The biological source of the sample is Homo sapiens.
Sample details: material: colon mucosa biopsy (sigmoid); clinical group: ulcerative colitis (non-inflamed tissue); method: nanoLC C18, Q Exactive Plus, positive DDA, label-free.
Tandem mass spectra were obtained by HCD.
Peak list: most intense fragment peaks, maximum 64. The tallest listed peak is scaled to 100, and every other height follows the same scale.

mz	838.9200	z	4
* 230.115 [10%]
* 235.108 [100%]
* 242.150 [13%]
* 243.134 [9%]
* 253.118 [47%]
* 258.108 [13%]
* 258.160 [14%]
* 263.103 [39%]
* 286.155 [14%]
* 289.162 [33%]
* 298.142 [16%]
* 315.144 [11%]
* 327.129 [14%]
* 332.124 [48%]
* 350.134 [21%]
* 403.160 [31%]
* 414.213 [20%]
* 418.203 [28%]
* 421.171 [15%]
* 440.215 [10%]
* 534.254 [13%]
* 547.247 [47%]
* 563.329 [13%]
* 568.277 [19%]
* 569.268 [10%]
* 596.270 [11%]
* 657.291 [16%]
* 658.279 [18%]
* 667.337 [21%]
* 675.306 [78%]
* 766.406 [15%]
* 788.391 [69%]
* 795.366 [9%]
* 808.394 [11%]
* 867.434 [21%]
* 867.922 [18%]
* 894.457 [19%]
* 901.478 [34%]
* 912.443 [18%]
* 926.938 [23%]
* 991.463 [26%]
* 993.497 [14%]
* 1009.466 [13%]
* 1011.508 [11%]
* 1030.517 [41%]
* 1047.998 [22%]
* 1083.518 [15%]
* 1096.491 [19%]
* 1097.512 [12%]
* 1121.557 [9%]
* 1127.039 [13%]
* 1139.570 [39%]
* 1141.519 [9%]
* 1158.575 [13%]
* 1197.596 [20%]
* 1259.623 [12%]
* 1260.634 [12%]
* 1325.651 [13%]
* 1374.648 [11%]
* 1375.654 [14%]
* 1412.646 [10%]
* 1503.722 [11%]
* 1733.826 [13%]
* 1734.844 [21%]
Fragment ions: 289.162: y2 +NR; 418.203: y3 +E; 547.247: y4 +E; 675.306: y5 +Q; 788.391: y6 +L; 901.478: y7 +L; 1030.517: y8 +E; 1158.575: y9 +Q; 1259.623: y10 +T; 1374.648: y11 +D; 808.394: y13^2+ +LQ; 657.291: y5-H2O; 658.279: y5-NH3; 332.124: DFS-H2O internal; 350.134: DFS internal; 421.171: DFSA internal; 1260.634: y10 M+1; 1375.654: y11 M+1
Candidate: SKSSKLTKDFSALESQLQDTQELLQEENR (90%)
Modified residues: none
Protein match: Myosin-9 (MYH9, P35579)
Position in protein: 1294-1322
Measured neutral mass: 3351.651 Da
Order not fixed by the main ion series: S1-Q16, L17-Q18, N28-R29